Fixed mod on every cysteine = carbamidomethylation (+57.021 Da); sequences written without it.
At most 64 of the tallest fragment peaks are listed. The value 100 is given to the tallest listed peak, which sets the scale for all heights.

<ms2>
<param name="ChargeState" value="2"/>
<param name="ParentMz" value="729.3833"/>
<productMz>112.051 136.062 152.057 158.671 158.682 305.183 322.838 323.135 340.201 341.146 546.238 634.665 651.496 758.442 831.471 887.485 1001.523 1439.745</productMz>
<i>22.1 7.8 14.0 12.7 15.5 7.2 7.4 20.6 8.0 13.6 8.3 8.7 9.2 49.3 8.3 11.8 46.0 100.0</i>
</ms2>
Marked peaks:
305.183,y3
341.146,b3-NH3
758.442,y8
887.485,y9
1001.523,y10
Match: QTQVNEPGTVVASK
Estimated probability: 90%
Theoretical neutral mass: 1456.7522 Da | Matched intensity: 35% | Cleavages seen: 4 of 13 | Protein match: D-alanyl-D-alanine carboxypeptidase DacB (dacB, P24228)

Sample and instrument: Species: Escherichia coli. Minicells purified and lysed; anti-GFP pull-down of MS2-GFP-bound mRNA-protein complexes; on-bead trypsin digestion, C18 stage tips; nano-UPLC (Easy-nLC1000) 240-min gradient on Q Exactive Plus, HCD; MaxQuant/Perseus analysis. Sample conditions: strain: chi1488 (minicell-producing); material: minicells (cell poles); extract: anti-GFP pull-down of MS2-GFP-bound RNA, on-bead tryptic digest. The peptides result from digestion with trypsin. The experiment used Q Exactive Plus as its mass spectrometer. The software merged each recognised isotope cluster into one peak at charge 1.